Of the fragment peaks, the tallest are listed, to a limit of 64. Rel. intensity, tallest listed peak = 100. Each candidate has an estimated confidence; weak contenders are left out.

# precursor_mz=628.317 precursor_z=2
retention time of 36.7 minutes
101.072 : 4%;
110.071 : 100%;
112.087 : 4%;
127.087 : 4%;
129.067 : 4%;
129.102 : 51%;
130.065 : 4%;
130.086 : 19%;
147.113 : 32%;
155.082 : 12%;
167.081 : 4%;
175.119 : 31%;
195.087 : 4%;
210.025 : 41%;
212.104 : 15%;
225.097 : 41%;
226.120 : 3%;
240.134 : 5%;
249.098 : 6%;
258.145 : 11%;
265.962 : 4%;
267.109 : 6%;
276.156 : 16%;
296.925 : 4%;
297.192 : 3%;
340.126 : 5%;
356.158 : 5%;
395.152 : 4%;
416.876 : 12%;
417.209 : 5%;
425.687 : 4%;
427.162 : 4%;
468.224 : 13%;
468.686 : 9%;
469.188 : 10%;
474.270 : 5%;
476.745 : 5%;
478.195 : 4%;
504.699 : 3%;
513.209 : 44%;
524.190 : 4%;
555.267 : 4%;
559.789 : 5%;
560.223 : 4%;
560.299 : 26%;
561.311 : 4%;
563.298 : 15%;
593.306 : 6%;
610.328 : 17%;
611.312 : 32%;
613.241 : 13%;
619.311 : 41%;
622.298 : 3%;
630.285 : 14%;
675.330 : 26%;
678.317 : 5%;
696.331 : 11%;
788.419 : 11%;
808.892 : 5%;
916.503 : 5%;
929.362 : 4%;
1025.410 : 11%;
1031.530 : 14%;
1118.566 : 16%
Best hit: HSDKLN(deam)GNLEK, 99%
Modified residues: deamidation on N6
Molecular formula: C52H86N16O20
Theoretical neutral mass: 1254.6204 Da
Protein match: Kinesin-like protein KIF11 (KIF11, P52732)
Position in protein: 800-810
Species: Homo sapiens
Precursor neutral mass: 1254.619 Da
Assigned peaks:
101.072 : 4% none;
110.071 : 100% immonium H;
112.087 : 4% none;
127.087 : 4% none;
129.067 : 4% none;
129.102 : 51% y1-18;
130.065 : 4% none;
130.086 : 19% y1-17;
147.113 : 32% y1;
155.082 : 12% none;
167.081 : 4% none;
175.119 : 31% none;
195.087 : 4% none;
210.025 : 41% none;
212.104 : 15% none;
225.097 : 41% b2;
226.120 : 3% none;
240.134 : 5% none;
249.098 : 6% none;
258.145 : 11% y2-18;
265.962 : 4% none;
267.109 : 6% none;
276.156 : 16% y2;
296.925 : 4% none;
297.192 : 3% none;
340.126 : 5% b3;
356.158 : 5% none;
395.152 : 4% none;
416.876 : 12% none;
417.209 : 5% none;
425.687 : 4% b8-17(2+);
427.162 : 4% none;
468.224 : 13% b4;
468.686 : 9% none;
469.188 : 10% none;
474.270 : 5% none;
476.745 : 5% none;
478.195 : 4% none;
504.699 : 3% none;
513.209 : 44% none;
524.190 : 4% none;
555.267 : 4% b10(2+);
559.789 : 5% y10(2+);
560.223 : 4% none;
560.299 : 26% y5;
561.311 : 4% none;
563.298 : 15% b5-18;
593.306 : 6% none;
610.328 : 17% none;
611.312 : 32% none;
613.241 : 13% none;
619.311 : 41% prec-18(2+);
622.298 : 3% none;
630.285 : 14% none;
675.330 : 26% y6;
678.317 : 5% b6-18;
696.331 : 11% b6;
788.419 : 11% y7;
808.892 : 5% none;
916.503 : 5% y8;
929.362 : 4% none;
1025.410 : 11% none;
1031.530 : 14% y9;
1118.566 : 16% y10

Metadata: Sample from Homo sapiens. The sample: strain: primary erythroid progenitor (CFU-E) cells; material: whole cell lysate; clinical group: healthy donor; treatment: unstimulated, growth factor deprived; method: label-free LC-MS/MS, Q Exactive. Peptides were produced with trypsin as the protease. Fragmentation method: HCD.